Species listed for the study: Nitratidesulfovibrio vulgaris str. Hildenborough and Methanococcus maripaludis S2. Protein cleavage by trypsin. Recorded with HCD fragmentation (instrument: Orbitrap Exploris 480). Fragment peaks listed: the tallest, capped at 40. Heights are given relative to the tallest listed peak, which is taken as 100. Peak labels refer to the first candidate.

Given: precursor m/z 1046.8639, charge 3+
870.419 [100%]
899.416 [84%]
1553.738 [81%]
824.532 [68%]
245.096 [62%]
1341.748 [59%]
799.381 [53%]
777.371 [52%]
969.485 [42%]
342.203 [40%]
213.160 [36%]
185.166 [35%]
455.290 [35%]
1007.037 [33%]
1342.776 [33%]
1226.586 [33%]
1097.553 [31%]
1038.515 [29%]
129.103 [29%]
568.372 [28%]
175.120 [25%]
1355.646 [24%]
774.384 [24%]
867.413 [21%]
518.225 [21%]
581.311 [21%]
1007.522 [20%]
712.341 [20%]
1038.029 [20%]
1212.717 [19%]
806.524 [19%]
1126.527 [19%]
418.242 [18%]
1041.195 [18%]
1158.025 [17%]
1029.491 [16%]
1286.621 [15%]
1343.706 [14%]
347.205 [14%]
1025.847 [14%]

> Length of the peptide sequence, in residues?
27 amino acid residues.

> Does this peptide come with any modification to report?
Yes, the peptide carries oxidation on M13.

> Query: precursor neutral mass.
Take the m/z, subtract 1.00728, multiply what remains by 3, and you get 3137.570 Da.

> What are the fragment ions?
- y(1), 175.12
- a(2), 185.17
- b(2), 213.16
- int(PM[Oxidation]), 245.10
- b(3), 342.20
- y(3), 347.21
- y(4), 418.24
- b(4), 455.29
- int(PQYE), 518.23
- b(5), 568.37
- y(5), 581.31
- y(6), 712.34
- y(14)++, 777.37
- y(7), 799.38
- b(7)-H2O, 806.52
- b(7), 824.53
- y(16)-CH4SO++, 867.41
- y(8), 870.42
- y(16)++, 899.42
- y(9), 969.49
- p-NH3+++, 1041.20
- y(10), 1097.55
- y(20)++, 1158.03
- b(10), 1212.72
- y(11), 1226.59
- b(11), 1341.75
- y(12), 1355.65
- y(14), 1553.74

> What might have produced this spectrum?
LVELLKQPQYEPM[Oxidation]PTEEQVASMYAATR (0.99)

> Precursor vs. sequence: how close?
Calculated m/z 1046.8544 implies an error of +9.1 ppm.